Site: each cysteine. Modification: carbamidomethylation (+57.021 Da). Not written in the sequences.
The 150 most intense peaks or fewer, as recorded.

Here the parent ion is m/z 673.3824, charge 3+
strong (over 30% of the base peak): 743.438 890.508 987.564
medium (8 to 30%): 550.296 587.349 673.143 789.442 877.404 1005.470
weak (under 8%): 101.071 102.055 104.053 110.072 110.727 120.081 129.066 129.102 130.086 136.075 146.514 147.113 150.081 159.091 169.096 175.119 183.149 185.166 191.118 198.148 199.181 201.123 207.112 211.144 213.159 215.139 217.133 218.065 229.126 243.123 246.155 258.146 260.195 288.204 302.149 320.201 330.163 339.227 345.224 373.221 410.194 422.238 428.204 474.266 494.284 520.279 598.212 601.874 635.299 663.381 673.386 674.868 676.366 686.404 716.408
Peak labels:
175.119  y1
246.155  y2
345.224  y3
474.266  y4
587.349  y5
743.438  y7
890.508  y8
987.564  y9
494.284  y9(2+)
676.366  b6
789.442  b7
229.126  y2-NH3
550.296  y10-NH3(2+)
663.381  y12-NH3(2+)
185.166  int. VL-CO
213.159  int. VL
302.149  int. PFG
330.163  int. TDL
102.055  imm. E
120.081  imm. F
Rank 1: LKAFTDLLEPFGVLEVAR [very strong, 99%]
Chemical formula: C95H152N22O26
Calculated monoisotopic mass: 2017.1248 Da
Mass error: +0.3 ppm
Bond coverage: 10 of 17
Protein match: Acetolactate synthase small subunit (A6XGU4)
Residues: 115-132
Stretches of unproven order: L1-D6, L8-E9, G12-V13

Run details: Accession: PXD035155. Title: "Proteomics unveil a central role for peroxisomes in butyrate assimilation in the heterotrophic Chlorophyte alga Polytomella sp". The sample analysed here came from Polytomella sp. SAG 198.80. Recorded for this sample: strain: SAG 198.80; material: cells; medium: HAP medium with acetate (1 gC/L); time: exponential growth phase. The enzyme used for digestion was trypsin. The spectra were recorded on Q Exactive HF.